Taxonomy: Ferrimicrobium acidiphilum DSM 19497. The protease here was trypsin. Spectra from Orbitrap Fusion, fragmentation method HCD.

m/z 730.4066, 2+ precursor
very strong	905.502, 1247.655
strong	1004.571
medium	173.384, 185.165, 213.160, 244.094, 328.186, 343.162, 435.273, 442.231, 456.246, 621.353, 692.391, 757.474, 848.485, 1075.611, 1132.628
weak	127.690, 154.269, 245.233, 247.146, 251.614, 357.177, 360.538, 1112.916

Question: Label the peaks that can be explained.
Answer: 435.273 y3 +LFR, 621.353 y4 +W, 692.391 y5 +A, 848.485 y7 +GV, 905.502 y8 +G, 1004.571 y9 +V, 1075.611 y10 +A, 1132.628 y11 +G, 1247.655 y12 +D, 213.160 b2 +VI, 328.186 b3 +D, 456.246 b5 +GA, 185.165 a2, 244.094 internal DGA, 343.162 internal DGAV, 357.177 internal IDGA

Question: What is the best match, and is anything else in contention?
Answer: {"VIDGAVGGVAWLFR": "99%"}

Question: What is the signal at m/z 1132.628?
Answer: At m/z 1132.628: y11, corresponding to the last 11 residues (GAVGGVAWLFR), charge 1+.

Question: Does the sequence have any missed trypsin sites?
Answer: No, none.

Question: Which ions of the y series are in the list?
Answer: y3, y4, y5, y7, y8, y9, y10, y11 and y12.

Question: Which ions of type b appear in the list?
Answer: b2, b3 and b5.